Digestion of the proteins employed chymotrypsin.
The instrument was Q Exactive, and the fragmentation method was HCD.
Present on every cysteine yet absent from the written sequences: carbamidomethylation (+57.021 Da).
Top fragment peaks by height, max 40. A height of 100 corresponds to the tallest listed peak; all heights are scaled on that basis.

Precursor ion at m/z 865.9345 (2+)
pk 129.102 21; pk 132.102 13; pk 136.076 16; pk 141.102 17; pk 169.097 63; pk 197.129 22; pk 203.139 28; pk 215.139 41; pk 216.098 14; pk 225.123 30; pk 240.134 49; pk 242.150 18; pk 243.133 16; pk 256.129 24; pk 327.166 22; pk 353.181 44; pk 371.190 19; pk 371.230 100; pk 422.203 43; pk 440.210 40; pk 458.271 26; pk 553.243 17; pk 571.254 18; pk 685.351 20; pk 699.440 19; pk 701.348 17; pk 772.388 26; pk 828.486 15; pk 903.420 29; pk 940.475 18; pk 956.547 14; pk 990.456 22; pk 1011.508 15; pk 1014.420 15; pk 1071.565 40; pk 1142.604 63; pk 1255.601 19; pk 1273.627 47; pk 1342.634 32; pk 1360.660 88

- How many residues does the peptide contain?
  16 amino acid residues.

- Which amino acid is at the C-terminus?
  Leucine or isoleucine [L/I].

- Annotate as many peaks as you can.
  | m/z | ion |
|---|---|
| 132.102 | y1 |
| 203.139 | y2 |
| 371.230 | y4 |
| 699.440 | y7 |
| 828.486 | y8 |
| 956.547 | y9 |
| 1071.565 | y10 |
| 1142.604 | y11 |
| 243.133 | b2 |
| 371.190 | b3 |
| 1273.627 | b11 |
| 1360.660 | b12 |
| 225.123 | b2-H2O |
| 353.181 | b3-H2O |
| 440.210 | b4-H2O |
| 571.254 | b5-H2O |
| 1014.420 | b9-H2O |
| 1255.601 | b11-H2O |
| 1342.634 | b12-H2O |
| 215.139 | a2 |
| 141.102 | internal PA-CO |
| 169.097 | internal PA |
| 216.098 | internal QS |
| 240.134 | internal PAA |
| 242.150 | internal LQ |
| 256.129 | internal SPA |
| 327.166 | internal SPAA |

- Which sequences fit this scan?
  - ELQSMADQEKISPAAL, 99%

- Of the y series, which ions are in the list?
  y1, y2, y4, y7, y8, y9, y10 and y11.

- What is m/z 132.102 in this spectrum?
  The peak at m/z 132.102 belongs to y1, i.e. the last residue (L), charge 1+.